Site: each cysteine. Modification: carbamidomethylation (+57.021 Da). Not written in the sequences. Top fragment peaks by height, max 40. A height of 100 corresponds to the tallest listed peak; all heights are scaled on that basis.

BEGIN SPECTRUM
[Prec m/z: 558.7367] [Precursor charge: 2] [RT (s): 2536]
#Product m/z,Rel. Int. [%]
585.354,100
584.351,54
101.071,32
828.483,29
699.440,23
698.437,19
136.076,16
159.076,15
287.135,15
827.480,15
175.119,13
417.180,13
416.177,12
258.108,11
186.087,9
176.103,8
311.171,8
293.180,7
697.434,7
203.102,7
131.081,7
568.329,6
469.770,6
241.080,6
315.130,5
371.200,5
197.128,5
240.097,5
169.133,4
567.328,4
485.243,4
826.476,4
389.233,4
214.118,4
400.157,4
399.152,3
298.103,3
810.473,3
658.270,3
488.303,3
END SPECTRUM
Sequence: TEDLGCMYK, 60%
Observed mass: 1115.459 Da
Annotation: 136.076 -> Imm-Y, 203.102 -> a2, 658.270 -> y5

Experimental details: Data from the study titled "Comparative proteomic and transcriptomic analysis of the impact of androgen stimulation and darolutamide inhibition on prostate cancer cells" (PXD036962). Biological source: Homo sapiens. Recorded for this sample: strain: VCaP; material: prostate cancer cell line. Enzyme used for proteolysis: trypsin. Recorded with HCD fragmentation (instrument: Q Exactive Plus).